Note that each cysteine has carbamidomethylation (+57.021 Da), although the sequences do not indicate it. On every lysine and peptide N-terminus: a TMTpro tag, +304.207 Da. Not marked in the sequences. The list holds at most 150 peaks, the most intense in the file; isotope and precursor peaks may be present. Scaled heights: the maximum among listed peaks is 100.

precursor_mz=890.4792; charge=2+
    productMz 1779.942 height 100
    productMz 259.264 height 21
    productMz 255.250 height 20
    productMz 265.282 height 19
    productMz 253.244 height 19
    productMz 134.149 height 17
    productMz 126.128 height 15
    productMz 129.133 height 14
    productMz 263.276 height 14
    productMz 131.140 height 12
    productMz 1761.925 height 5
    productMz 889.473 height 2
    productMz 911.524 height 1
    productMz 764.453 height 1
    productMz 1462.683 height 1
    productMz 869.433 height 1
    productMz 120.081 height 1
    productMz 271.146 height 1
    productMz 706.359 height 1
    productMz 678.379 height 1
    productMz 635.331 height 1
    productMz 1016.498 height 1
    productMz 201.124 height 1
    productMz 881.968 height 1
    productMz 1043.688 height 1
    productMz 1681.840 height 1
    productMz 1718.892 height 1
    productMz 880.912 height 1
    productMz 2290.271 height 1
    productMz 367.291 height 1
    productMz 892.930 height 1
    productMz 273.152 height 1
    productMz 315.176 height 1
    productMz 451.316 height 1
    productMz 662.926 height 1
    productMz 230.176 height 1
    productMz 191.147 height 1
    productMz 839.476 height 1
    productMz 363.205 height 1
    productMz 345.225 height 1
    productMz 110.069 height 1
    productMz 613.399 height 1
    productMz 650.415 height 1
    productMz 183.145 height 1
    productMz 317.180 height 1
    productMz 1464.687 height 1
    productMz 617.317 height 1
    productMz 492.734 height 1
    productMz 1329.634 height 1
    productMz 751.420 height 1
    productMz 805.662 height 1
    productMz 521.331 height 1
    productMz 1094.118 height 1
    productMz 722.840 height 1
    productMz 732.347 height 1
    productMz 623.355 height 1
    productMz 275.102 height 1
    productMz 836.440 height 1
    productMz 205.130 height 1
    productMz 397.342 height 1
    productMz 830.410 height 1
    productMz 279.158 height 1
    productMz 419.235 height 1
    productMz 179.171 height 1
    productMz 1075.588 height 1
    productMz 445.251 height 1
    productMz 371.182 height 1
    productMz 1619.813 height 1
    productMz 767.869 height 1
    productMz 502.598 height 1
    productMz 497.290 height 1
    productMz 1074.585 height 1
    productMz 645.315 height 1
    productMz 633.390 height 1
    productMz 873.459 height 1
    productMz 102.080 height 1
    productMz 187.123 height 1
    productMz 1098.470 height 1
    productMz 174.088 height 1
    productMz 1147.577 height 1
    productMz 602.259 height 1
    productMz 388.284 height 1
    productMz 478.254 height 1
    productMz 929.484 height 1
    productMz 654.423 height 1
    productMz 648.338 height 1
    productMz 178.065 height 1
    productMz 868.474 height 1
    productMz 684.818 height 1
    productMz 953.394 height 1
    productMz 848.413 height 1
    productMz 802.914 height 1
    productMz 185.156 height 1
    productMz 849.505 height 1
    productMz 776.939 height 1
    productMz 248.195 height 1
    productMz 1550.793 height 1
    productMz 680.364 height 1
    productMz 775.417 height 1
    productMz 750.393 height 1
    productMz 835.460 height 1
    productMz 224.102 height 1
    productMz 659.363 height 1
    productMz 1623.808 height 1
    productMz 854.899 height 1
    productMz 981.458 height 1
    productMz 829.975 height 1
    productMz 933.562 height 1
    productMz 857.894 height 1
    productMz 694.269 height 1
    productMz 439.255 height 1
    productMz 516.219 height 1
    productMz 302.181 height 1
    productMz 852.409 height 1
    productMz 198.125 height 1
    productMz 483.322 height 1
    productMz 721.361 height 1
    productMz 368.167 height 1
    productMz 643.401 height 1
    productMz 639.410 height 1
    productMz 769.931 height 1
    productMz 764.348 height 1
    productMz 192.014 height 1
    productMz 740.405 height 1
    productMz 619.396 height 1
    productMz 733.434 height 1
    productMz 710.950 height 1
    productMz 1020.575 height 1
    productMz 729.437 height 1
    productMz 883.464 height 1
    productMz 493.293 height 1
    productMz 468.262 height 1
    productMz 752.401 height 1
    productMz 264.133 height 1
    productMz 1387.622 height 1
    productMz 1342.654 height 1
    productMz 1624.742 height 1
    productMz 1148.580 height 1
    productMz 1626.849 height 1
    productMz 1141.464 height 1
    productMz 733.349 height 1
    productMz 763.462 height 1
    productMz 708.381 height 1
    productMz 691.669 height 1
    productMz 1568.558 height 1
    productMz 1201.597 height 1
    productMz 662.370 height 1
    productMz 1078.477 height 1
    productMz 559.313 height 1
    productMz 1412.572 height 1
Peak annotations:
y1	451.316
y3	650.415
y4	764.453
y5	911.524
y6	1074.585
b3	635.331
b4	706.359
b5	869.433
b6	1016.498
b9	1329.634
y3-NH3	633.390
b3-H2O	617.317
b5-NH3	852.409
a2	493.293
a4	678.379
p-NH3²⁺	881.968
p	1779.942
immonium F	120.081
tag reporter	126.128
tag reporter	129.133
tag reporter	131.140
tag reporter	134.149
y6 isotope	1075.588
Likeliest peptide: DTNAYFNQAK - possible
Precursor neutral mass: 1778.944 Da

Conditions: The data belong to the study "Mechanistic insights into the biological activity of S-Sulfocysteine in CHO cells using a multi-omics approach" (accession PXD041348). Sampled organism(s): Cricetulus griseus. The sample: run type: fraction series; strain: CHO-K1 GS; material: cells; extract: tryptic peptides, high pH reversed-phase fraction; fraction: fraction 3. For digestion, trypsin was used. MS instrument: timsTOF Pro.